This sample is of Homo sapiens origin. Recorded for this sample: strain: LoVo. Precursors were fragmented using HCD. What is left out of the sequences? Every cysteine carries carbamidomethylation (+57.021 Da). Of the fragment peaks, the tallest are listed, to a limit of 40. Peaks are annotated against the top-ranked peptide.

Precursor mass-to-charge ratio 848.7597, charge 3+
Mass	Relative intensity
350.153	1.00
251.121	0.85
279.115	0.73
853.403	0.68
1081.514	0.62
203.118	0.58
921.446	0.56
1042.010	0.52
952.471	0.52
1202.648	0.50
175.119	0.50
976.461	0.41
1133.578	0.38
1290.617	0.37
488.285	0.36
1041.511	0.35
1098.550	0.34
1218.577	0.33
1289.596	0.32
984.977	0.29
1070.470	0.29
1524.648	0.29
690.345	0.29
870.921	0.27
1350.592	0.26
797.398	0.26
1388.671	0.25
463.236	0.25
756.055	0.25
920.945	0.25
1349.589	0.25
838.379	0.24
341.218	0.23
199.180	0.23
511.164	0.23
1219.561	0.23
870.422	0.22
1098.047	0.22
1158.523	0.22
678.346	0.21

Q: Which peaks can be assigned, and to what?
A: y(1) +R at 175.119; y(4) +EAL at 488.285; y(6) +SD at 690.345; y(7) +Y at 853.403; y(8) +V at 952.471; y(9) +E at 1081.514; y(10) +H at 1218.577; y(11) +A at 1289.596; y(12) +V at 1388.671; y(15)++ +HDV at 870.422; y(16)++ +T at 920.945; y(17)++ +Q at 984.977; y(18)++ +L at 1041.511; y(19)++ +L at 1098.047; y(20)++ +A at 1133.578; y(20)+++ at 756.055; b(2) +FM at 279.115; b(3) +A at 350.153; b(4) +L at 463.236; y(17)-NH3++ at 976.461; a(2) at 251.121; y(15)++ 13C at 870.921; y(18)++ 13C at 1042.010; y(19)++ 13C at 1098.550

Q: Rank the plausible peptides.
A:
* FMALLQTHDVVAHEVYSDEALR (99%)